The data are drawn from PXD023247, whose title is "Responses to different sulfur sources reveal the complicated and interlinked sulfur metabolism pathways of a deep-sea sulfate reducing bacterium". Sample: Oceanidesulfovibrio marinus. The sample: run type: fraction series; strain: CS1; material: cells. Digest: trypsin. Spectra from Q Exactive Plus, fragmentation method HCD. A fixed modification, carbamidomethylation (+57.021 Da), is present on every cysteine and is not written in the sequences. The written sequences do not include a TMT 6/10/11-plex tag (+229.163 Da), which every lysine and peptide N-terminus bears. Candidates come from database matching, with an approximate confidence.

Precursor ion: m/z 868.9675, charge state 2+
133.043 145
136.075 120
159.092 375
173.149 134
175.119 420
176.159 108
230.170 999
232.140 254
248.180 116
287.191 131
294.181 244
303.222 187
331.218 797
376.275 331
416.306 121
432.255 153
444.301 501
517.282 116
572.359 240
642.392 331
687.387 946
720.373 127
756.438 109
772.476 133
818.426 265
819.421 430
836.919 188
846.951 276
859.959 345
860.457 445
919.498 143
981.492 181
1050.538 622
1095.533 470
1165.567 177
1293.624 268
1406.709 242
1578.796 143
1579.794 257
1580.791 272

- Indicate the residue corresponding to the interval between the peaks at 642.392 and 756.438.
  It works out to 114.046, which fits asparagine (N) (residue mass 114.043).

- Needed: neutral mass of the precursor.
  M = (m/z − 1.00728) × 2 = 1735.920 Da.

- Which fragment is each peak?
  y1 +R (175.119); y2 +G (232.140); y4 +TV (432.255); y6 +PL (642.392); y7 +N (756.438); y8 +Y (919.498); y9 +M (1050.538); y10 +D (1165.567); y11 +Q (1293.624); b1 +T (331.218); b2 +I (444.301); b3 +Q (572.359); b4 +D (687.387); b5 +M (818.426); b6 +Y (981.492); b7 +N (1095.533); b10 +PLT (1406.709); a1 (303.222); a2 (416.306); precursor-H2O++ (859.959); precursor-NH3++ (860.457); immonium Y (136.075); tag ion (230.170)

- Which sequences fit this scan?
  TIQDMYNPLTVGR
How sure: 99%
Next best: nothing close

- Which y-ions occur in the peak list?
  y1, y2, y4, y6, y7, y8, y9, y10 and y11.

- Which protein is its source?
  Glycosyltransferase family 4 protein (E8L03_13010, A0ABX6NJD7), residues 566 to 578; number of other genes with the same peptide: 1.